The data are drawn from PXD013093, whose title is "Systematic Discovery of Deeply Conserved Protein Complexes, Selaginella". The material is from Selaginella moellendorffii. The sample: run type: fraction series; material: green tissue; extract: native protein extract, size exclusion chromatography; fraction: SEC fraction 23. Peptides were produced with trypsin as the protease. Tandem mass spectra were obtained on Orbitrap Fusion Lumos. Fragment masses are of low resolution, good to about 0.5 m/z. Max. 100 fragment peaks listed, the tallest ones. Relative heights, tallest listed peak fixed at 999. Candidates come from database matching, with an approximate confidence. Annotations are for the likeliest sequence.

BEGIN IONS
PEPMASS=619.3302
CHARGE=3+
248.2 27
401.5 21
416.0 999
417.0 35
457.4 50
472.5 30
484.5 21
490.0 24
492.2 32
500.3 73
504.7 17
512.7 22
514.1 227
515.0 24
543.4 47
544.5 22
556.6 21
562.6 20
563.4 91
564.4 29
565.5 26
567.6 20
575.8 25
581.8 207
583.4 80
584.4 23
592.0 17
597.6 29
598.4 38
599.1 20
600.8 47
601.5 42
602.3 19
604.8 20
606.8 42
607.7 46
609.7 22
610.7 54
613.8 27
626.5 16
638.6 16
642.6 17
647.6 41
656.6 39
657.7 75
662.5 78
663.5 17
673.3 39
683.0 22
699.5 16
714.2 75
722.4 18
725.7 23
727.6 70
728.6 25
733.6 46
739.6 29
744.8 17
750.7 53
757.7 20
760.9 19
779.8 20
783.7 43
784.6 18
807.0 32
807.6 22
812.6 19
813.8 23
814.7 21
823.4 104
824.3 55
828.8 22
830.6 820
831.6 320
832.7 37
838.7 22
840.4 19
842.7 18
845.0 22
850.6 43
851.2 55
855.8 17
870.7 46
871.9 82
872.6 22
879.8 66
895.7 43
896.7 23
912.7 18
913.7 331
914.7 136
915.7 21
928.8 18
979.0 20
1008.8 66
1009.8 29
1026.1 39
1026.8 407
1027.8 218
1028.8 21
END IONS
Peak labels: 563.4 y5 | 662.5 y6 | 733.6 y7 | 830.6 y8 | 416.0 y8++ | 472.5 y9++ | 543.4 b5 | 656.6 b6 | 727.6 b7 | 913.7 b9 | 1026.8 b10 | 514.1 b10++ | 544.5 b5 isotope | 564.4 y5 isotope | 663.5 y6 isotope | 728.6 b7 isotope | 831.6 y8 isotope | 914.7 b9 isotope | 1027.8 b10 isotope
Top candidate: GVSWILADAIPAVAEDTK - firm, 99%
Mods: none; Chemical formula: C84H134N20O27; Theoretical neutral mass: 1854.9727 Da; Cleavages seen: 8 of 17; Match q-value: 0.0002; Precursor neutral mass: 1854.969 Da; Order not shown by the fragments: G1-I5, D8-A9, A14-K18